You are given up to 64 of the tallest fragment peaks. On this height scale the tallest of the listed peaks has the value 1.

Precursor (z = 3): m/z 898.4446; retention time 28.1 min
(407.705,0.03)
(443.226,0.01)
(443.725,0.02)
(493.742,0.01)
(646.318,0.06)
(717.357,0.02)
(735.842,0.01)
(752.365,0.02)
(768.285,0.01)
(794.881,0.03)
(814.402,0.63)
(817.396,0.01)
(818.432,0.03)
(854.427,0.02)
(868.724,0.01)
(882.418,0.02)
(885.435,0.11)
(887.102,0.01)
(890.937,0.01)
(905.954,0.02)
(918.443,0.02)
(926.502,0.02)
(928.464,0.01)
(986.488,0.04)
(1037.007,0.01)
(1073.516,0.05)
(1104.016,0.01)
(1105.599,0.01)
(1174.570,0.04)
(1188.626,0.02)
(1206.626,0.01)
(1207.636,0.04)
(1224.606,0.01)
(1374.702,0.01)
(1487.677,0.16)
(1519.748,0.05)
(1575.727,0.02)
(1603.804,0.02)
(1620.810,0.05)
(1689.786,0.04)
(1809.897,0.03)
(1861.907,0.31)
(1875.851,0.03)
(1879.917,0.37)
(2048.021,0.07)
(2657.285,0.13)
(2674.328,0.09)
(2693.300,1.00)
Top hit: VPELHEISLSTPSETSTAPAPTSDAR - highly likely, 90%
Monoisotopic mass: 2692.3192 Da | Precursor error: -2.7 ppm | Matched intensity: 57% | Bonds covered: 11 of 25 | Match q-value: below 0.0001 | Observed mass: 2692.312 Da
Marked peaks:
ion	m/z
y8	814.40
b18	1879.92
b18-18	1861.91
y15	1487.68
y9	885.44
b20	2048.02
y6	646.32
b14	1519.75
y11	1073.52
b15	1620.81
y10	986.49
y12	1174.57
y8^2	407.71
y16^2	794.88
b7	818.43
b16^2	854.43
b11-18	1188.63
y7	717.36
y15-17^2	735.84
y9^2	443.23
b10	1105.60
b24^2	1224.61
b11	1206.63
y10^2	493.74

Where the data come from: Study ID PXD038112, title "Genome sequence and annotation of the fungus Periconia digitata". The sample derives from Periconia digitata. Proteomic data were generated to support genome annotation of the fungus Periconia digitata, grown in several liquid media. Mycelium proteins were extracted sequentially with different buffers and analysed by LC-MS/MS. Protein cleavage by trypsin. Analysis was carried out on timsTOF Pro.